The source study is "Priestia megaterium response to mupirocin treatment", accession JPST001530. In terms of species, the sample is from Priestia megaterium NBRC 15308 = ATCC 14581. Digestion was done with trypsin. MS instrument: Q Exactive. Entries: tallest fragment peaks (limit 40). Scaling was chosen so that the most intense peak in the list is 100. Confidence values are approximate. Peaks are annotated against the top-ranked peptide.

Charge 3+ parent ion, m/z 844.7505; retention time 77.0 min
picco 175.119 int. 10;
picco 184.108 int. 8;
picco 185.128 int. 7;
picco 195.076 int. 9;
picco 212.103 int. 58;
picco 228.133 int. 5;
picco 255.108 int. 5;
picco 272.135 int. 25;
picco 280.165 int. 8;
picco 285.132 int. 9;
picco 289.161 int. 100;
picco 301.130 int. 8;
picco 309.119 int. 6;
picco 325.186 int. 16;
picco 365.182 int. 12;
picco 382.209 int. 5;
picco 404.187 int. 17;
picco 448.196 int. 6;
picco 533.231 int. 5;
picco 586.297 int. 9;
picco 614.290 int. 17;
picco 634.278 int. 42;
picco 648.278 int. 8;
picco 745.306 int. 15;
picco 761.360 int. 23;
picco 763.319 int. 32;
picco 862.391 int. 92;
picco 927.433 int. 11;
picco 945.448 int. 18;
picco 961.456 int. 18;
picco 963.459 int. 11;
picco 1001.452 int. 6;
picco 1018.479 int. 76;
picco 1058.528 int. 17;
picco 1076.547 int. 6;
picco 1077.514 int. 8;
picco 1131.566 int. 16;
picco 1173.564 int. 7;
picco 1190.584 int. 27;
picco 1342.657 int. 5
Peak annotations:
  289.161 y(2)
  862.391 y(7)
  1018.479 y(9)
  212.103 internal-NP
  634.278 y(5)
  763.319 y(6)
  1190.584 b(10)
  272.135 y(2)-NH3
  761.360 b(6)
  945.448 b(8)-H2O
  961.456 y(8)
  614.290 b(5)
  1058.528 b(9)-H2O
  404.187 y(3)
  1131.566 y(10)
  325.186 internal-INP
  745.306 y(6)-H2O
  963.459 b(8)
  175.119 y(1)
  285.132 internal-HF
  586.297 a(5)
  301.130 internal-YH
  184.108 internal-NP-CO
  1173.564 b(10)-NH3
  185.128 b(2)
  1001.452 y(9)-NH3
  1076.547 b(9)
  448.196 internal-YHF
  382.209 internal-PNLG
  228.133 internal-IN
  533.231 y(4)
  1342.657 y(12)
Ranking: {"IAEYHFTTINPNLGVVETEDNR": "confident"}
Modified residues: none; Molecular formula: C111H170N30O38; Calculated monoisotopic mass: 2531.2292 Da; Share of listed intensity explained: 91%; Cleavages seen: 16 of 21; Neutral mass: 2531.230 Da; Order taken from the database: I1-A2, E3-H5, P11-N12